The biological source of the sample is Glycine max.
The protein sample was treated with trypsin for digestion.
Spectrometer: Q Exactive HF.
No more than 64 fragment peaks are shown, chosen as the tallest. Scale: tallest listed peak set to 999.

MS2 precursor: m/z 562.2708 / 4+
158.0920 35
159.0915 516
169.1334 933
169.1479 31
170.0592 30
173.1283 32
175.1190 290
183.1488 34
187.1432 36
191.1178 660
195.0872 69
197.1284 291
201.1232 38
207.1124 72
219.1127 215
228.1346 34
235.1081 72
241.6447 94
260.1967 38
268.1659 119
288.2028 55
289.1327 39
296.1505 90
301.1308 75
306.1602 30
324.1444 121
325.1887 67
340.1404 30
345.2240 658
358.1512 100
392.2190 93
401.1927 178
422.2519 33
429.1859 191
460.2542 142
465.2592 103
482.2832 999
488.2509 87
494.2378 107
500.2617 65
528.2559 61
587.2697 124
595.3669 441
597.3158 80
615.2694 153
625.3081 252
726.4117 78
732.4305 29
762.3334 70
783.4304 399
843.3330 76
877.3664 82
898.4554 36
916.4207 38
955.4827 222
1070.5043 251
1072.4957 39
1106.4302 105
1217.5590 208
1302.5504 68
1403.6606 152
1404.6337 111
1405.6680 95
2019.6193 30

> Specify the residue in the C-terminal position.
Arginine [R].

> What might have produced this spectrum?
FAPVAGYHWFDGDGMIHGLR (99%)

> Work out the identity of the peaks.
y1 at 175.1190 | y2 at 288.2028 | y3 at 345.2240 | y4 at 482.2832 | y4^2+ at 241.6447 | y5 at 595.3669 | y6 at 726.4117 | y7 at 783.4304 | y7^2+ at 392.2190 | y8 at 898.4554 | y9 at 955.4827 | y10 at 1070.5043 | y12 at 1403.6606 | y16^2+ at 916.4207 | b2 at 219.1127 | y1-NH3 at 158.0920 | y4-NH3 at 465.2592 | a2 at 191.1178 | int PV-CO at 169.1334 | int HG at 195.0872 | int PV at 197.1284 | int VAG at 228.1346 | int APV at 268.1659 | int HW-CO at 296.1505 | int YH at 301.1308 | int HW at 324.1444 | int PVAG at 325.1887 | int GYH at 358.1512 | int AGYH at 429.1859 | int PVAGY at 488.2509 | int PVAGYH at 625.3081 | immonium W at 159.0915

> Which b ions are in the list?
b2.